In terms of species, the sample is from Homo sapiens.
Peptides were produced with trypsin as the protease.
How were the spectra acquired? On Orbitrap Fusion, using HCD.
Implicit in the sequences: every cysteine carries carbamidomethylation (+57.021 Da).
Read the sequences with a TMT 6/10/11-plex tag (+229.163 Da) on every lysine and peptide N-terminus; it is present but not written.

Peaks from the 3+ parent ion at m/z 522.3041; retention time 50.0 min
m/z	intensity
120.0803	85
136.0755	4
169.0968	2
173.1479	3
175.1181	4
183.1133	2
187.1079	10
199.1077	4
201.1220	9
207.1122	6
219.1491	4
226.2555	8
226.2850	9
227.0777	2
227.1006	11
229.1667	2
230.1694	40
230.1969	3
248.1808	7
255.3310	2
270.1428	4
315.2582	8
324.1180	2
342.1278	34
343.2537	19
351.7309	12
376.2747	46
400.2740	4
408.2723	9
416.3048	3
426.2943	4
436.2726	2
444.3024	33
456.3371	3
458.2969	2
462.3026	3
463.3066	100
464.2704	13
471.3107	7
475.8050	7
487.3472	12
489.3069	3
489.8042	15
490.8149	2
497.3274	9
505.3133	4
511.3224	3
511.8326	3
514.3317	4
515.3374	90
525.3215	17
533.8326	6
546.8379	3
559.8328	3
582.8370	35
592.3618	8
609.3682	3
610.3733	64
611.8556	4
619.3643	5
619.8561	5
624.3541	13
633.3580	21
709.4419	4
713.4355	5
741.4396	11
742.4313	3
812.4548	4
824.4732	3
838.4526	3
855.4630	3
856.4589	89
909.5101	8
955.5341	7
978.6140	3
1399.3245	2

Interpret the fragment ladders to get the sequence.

A precursor at m/z 522.3041 with charge 3+ means a neutral mass of 1563.890 Da.

From the C-terminus, the y series, with water plus one proton (19.018) as its origin:
y1 376.2747: +357.2569 = K(+229.16)
y2 463.3066: +87.0319 = S
y3 610.3733: +147.0667 = F
y4 709.4419: +99.0686 = V
y5 824.4732: +115.0313 = D
The gap from the last y ion to the whole peptide (MH+) is 740.42, which corresponds to a gap, not read here

From a start of one proton (1.007), the b ions read from the N-terminal end:
b1 343.2537: +342.2464 = L/I with the terminal +229.16
b2 444.3024: +101.0487 = T
b3 515.3374: +71.0350 = A
b5 741.4396: +226.1022 = a gap, perhaps E + P
b6 856.4589: +115.0193 = D
b7 955.5341: +99.0752 = V
The gap from the last b ion to the whole peptide (MH+, less water) is 591.35, which corresponds to a gap, not read here

Result: LTA[226.1022]DVFSK, incomplete where a mass is shown. L stands for leucine or isoleucine, which have the same mass.

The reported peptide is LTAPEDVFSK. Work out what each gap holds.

Gap 226.1022 -> PE (226.095)
Its calculated mass is 1563.891 Da, and the precursor gives 1563.890.

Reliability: 99%
Annotation:
immonium F: 120.0803
AP internal: 169.0968
PE-CO internal: 199.1077
PE internal: 227.1006
cleaved tag: 230.1694
TAP internal: 270.1428
a1: 315.2582
PED-H2O internal: 324.1180
PED internal: 342.1278
b1: 343.2537
y1: 376.2747
a2: 416.3048
b2-H2O: 426.2943
b2: 444.3024
y2: 463.3066
a3: 487.3472
b3-H2O: 497.3274
b3: 515.3374
y3-H2O: 592.3618
y3: 610.3733
y4: 709.4419
a5: 713.4355
b5: 741.4396
y5: 824.4732
b6-H2O: 838.4526
b6: 856.4589
b7: 955.5341